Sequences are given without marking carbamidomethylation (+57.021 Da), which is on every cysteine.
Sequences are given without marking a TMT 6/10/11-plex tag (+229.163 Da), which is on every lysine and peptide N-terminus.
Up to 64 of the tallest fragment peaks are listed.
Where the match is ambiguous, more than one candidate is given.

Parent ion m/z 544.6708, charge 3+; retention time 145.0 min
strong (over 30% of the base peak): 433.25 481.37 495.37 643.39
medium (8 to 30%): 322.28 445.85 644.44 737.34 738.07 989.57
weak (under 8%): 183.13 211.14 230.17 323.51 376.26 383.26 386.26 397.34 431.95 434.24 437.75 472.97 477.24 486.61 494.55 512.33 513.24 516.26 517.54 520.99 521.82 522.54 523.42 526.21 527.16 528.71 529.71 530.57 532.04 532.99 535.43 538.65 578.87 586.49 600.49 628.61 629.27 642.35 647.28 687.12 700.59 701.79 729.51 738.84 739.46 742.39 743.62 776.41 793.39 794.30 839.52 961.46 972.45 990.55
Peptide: RPYFPVPIGK, 99%
Modified residues: only the fixed ones | Chemical formula: C74[13C]8H128N16[15N]2O16 | Mass error: -3.6 ppm | Share of listed intensity explained: 68% | Order not fixed by the main ion series: R1-F4, P7-I8
Annotated peaks: y4++ at 322.28 | y1+ at 376.26 | b4++ at 397.34 | y2+ at 433.25 | y2+ 13C at 434.24 | b5++ at 445.85 | b6++ at 495.37 | b8++ at 600.49 | y4+ at 643.39 | y4+ 13C at 644.44 | y5+ at 742.39 | b4-NH3+ at 776.41 | b4+ at 793.39 | b4+ 13C at 794.30 | y6+ at 839.52 | b6+ at 989.57 | b6+ 13C at 990.55

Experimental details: The sample analysed here came from Rattus norvegicus. Sample details: strain: Han Wistar (RjHan:WI); time: 12 weeks on diet; diet: CDAA and CSAA animals mixed in one TMT plex. The sample was digested using trypsin. Which instrument and fragmentation? Orbitrap Fusion Lumos and CID. Fragments were measured at unit resolution, so match them within 0.5 m/z.